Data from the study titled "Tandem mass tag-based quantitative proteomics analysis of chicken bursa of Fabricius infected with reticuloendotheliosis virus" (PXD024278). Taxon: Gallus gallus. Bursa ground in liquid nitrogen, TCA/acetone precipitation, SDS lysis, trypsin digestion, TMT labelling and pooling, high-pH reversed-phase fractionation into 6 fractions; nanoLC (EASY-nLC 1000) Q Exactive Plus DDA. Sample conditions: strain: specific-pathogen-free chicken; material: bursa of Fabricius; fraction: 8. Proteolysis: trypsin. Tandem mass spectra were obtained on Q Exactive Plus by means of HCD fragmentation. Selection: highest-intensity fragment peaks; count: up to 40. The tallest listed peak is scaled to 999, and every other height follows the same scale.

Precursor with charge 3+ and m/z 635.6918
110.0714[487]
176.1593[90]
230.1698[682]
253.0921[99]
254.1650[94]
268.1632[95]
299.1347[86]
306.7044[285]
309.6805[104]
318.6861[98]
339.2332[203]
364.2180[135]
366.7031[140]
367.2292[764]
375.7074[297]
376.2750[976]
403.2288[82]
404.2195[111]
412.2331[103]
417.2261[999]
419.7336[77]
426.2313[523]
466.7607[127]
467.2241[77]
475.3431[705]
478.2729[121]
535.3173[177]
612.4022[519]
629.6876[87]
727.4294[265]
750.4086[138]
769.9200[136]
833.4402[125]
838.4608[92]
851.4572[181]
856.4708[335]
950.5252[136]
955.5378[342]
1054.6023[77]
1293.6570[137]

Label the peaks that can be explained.
376.2750: y1 +K(tmt)
475.3431: y2 +V
612.4022: y3 +H
306.7044: y3^2+
727.4294: y4 +D
364.2180: y4^2+
856.4708: y5 +E
955.5378: y6 +V
478.2729: y6^2+
1054.6023: y7 +V
769.9200: y12^2+
367.2292: b1 +(tmt)-H
535.3173: b3 +PA
268.1632: b3^2+
318.6861: b4^2+ +T
750.4086: b5 +N
375.7074: b5^2+
851.4572: b6 +T
426.2313: b6^2+
950.5252: b7 +V
1293.6570: b10 +VED
838.4608: y5-H2O
419.7336: y5-H2O^2+
309.6805: b4-H2O^2+
366.7031: b5-H2O^2+
833.4402: b6-H2O
417.2261: b6-H2O^2+
466.7607: b7-H2O^2+
339.2332: a1
629.6876: p-H2O^3+
253.0921: int(DH)
110.0714: immonium H
230.1698: whole tag

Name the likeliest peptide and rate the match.
(tmt)-HPATNTVVEDHVK(tmt)
ID confidence: secure
Alternative assignments: none close

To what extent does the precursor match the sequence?
Expected m/z 635.6913; deviation +0.7 ppm.